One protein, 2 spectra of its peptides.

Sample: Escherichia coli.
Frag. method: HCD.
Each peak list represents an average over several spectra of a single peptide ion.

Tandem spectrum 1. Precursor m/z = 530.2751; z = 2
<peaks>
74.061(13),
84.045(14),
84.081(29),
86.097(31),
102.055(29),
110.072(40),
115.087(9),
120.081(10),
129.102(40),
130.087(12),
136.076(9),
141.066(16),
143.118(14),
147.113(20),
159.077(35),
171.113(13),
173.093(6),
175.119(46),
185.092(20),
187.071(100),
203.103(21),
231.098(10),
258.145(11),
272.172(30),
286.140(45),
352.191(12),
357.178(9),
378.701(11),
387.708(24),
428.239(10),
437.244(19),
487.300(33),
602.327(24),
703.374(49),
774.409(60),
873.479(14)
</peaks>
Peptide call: GEVATDSKPR
ID confidence: very strong
Peaks accounted for:
| m/z | ion |
|---|---|
| 74.061 | imm T |
| 84.045 | imm E-H2O |
| 84.081 | imm K-NH3 |
| 102.055 | imm E |
| 143.118 | int(VA-CO) |
| 159.077 | a2 |
| 171.113 | int(VA) |
| 173.093 | int(AT) |
| 175.119 | y1 |
| 187.071 | b2 |
| 258.145 | a3 |
| 272.172 | y2 |
| 286.140 | b3 |
| 352.191 | y6++ |
| 357.178 | b4 |
| 378.701 | y7-H2O++ |
| 387.708 | y7++ |
| 428.239 | y8-H2O++ |
| 437.244 | y8++ |
| 487.300 | y4 |
| 602.327 | y5 |
| 703.374 | y6 |
| 774.409 | y7 |
| 873.479 | y8 |

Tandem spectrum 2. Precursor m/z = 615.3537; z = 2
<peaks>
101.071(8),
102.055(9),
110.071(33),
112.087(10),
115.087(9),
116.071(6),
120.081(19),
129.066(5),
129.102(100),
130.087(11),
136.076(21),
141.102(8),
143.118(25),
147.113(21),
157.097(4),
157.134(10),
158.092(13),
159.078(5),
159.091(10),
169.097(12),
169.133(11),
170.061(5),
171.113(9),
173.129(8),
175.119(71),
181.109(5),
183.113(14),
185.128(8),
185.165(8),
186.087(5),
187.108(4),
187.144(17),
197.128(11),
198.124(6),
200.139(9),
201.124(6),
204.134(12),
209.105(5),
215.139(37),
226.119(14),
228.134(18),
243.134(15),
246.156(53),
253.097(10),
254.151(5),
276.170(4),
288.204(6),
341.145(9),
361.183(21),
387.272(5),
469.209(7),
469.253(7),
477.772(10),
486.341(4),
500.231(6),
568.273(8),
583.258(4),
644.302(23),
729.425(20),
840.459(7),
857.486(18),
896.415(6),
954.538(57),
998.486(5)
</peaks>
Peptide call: FKPQDQVVLR
ID confidence: very strong
Peaks accounted for:
| m/z | ion |
|---|---|
| 101.071 | imm Q |
| 112.087 | imm R-NH3 |
| 120.081 | imm F |
| 158.092 | y1-NH3 |
| 175.119 | y1 |
| 276.170 | b2 |
| 288.204 | y2 |
| 341.145 | int(PQD) |
| 387.272 | y3 |
| 469.209 | int(PQDQ) |
| 477.772 | y8++ |
| 486.341 | y4 |
| 568.273 | int(PQDQV) |
| 729.425 | y6 |
| 840.459 | y7-NH3 |
| 857.486 | y7 |
| 954.538 | y8 |

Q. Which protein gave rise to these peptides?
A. Probable protease SohB (sohB, P0AG14).

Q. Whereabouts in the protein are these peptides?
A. GEVATDSKPR (93-102), FKPQDQVVLR (131-140).

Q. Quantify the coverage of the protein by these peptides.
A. 6% (20 of 349 residues).